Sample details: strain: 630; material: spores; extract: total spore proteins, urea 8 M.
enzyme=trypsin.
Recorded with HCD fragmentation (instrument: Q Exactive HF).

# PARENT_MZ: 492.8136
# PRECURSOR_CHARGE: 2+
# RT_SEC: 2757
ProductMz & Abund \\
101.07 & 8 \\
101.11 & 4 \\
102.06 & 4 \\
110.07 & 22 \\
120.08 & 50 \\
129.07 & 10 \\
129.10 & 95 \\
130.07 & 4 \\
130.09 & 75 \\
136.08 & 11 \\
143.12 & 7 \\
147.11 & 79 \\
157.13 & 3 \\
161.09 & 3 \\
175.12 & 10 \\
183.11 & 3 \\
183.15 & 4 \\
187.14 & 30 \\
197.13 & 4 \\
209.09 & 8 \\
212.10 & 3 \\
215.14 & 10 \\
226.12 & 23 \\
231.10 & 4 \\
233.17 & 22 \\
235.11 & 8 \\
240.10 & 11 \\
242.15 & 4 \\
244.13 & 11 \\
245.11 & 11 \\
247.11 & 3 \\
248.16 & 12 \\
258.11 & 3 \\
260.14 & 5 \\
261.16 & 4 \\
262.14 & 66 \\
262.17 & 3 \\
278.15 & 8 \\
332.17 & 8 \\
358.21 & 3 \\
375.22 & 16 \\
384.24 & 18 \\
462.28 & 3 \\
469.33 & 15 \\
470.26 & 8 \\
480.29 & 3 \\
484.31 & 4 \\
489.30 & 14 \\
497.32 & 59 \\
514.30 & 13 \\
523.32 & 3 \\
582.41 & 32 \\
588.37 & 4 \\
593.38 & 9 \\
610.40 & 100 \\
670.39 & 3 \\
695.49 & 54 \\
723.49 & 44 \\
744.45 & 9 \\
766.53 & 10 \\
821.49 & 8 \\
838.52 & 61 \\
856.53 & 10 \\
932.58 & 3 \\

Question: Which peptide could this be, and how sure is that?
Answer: RINLLIDK
How sure: 99%
Other possibilities: none

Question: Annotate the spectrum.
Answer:
ion	m/z
y1	147.11
y2	262.14
y3	375.22
b3	384.24
b4	497.32
b5	610.40
b6	723.49
b7	838.52
y1-18	129.10
y1-17	130.09
y2-18	244.13
y2-17	245.11
b4-17	480.29
b5-17	593.38
b7-17	821.49
a4	469.33
a5	582.41
a6	695.49
imm K	101.11

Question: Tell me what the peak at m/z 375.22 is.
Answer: It is y3 at m/z 375.22: the last 3 residues (IDK), charge 1+.

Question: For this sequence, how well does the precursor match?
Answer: The calculated m/z comes out at 492.8137, for an error of -0.1 ppm.

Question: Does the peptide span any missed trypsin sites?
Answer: The number of missed sites is 1: after R1.

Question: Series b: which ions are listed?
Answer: b3, b4, b5, b6 and b7.